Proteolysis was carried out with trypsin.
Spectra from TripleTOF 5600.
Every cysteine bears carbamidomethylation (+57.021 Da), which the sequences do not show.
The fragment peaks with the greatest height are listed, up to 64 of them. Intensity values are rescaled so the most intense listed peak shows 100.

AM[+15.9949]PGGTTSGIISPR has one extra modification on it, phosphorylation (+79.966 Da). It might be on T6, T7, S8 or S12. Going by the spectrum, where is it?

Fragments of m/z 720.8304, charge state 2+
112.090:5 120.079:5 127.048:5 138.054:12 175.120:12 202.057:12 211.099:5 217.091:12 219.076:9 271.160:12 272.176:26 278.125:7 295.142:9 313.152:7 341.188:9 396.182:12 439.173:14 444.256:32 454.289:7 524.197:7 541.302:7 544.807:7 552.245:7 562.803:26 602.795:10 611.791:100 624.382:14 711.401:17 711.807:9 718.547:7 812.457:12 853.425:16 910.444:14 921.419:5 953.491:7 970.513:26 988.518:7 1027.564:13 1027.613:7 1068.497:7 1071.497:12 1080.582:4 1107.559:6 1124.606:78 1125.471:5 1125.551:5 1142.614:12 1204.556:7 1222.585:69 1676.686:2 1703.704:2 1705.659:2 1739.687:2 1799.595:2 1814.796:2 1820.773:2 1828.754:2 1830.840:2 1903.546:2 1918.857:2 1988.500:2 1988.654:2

AM[+15.9949]PGGTTSGIIS[+79.9663]PR, with S12 as the site. Ion evidence (y3 at 439.173 and y4 at 552.245) fits S12, not S8. y3 at 439.173 and y4 at 552.245 can be matched with the modification on S12, but not with it on T7. y3 at 439.173, y4 at 552.245 and y8 at 910.444 can be matched with the modification on S12, but not with it on T6.

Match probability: 99%
Assigned peaks:
175.12,y1
219.08,b2
272.18,y2
313.15,int PGGT
341.19,y3-H3PO4
439.17,y3
552.25,y4
562.80,y12-H3PO4^2+
602.80,y12-H2O^2+
611.79,y12^2+
624.38,y6-H3PO4
711.40,y7-H3PO4
812.46,y8-H3PO4
910.44,y8
970.51,y10-H3PO4
1027.56,y11-H3PO4
1068.50,y10
1071.50,b12-H3PO4
1124.61,y12-H3PO4
1125.55,y11
1204.56,y12-H2O
1222.59,y12